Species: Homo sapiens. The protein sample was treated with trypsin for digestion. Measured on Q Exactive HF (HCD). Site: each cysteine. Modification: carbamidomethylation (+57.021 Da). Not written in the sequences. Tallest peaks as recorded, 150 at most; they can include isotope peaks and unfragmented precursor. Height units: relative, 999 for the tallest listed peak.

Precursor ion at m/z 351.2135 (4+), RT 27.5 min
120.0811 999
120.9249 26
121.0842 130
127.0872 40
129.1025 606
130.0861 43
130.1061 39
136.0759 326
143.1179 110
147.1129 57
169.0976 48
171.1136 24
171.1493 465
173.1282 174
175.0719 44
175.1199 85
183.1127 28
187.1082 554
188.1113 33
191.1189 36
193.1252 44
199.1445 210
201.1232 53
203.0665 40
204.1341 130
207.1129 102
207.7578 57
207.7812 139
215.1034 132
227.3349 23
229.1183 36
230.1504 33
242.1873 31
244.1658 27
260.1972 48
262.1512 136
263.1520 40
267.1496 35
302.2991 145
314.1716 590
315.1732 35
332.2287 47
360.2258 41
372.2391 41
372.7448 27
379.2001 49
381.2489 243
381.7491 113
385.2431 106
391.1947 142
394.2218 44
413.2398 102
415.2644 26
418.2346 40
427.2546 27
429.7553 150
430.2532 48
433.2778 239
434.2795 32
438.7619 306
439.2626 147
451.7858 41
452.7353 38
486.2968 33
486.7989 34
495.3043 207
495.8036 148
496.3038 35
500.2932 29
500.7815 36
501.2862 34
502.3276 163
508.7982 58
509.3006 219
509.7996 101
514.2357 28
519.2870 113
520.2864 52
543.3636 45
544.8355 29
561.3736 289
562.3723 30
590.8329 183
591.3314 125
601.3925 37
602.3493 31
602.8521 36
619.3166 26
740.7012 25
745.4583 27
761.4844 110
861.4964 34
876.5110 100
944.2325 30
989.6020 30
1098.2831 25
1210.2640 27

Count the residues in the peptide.
The peptide is 13 residues long.

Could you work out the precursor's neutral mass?
1400.825 Da, the result of (m/z minus 1.00728) times 4.

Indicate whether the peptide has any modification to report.
None.

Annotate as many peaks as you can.
147.1129	y1
204.1341	y2
332.2287	y3
433.2778	y4
561.3736	y5
761.4844	y7
381.2489	y7^2+
876.5110	y8
438.7619	y8^2+
989.6020	y9
495.3043	y9^2+
544.8355	y10^2+
602.3493	y11^2+
199.1445	b2
314.1716	b3
413.2398	b4
129.1025	y1-H2O
130.0861	y1-NH3
187.1082	y2-NH3
415.2644	y4-H2O
543.3636	y5-H2O
372.2391	y7-H2O^2+
429.7553	y8-H2O^2+
486.2968	y9-H2O^2+
171.1493	a2
385.2431	a4
173.1282	internal SI-CO
175.0719	internal DS-CO
183.1127	internal SI-H2O
201.1232	internal SI
203.0665	internal DS
215.1034	internal VD
229.1183	internal LD
230.1504	internal KT
242.1873	internal IK
427.2546	internal VDVL
130.1061	y1-H2O isotope
188.1113	y2-NH3 isotope
315.1732	b3 isotope
372.7448	y7-H2O^2+ isotope
381.7491	y7^2+ isotope
430.2532	y8-H2O^2+ isotope
434.2795	y4 isotope
439.2626	y8^2+ isotope
486.7989	y9-H2O^2+ isotope
495.8036	y9^2+ isotope
496.3038	y9^2+ 2nd isotope
562.3723	y5 isotope
602.8521	y11^2+ isotope

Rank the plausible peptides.
VVDVLDSIKTKGK
Posterior probability: 0.99

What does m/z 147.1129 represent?
m/z: 147.1129 | Ion: y1 | Description: the last residue (K), charge 1+

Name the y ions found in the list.
y1, y2, y3, y4, y5, y7, y8, y9, y10 and y11.

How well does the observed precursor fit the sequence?
Since the calculated m/z is 351.2132, the error works out to +0.7 ppm.

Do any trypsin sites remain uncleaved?
It contains 2, located after K9 and K11.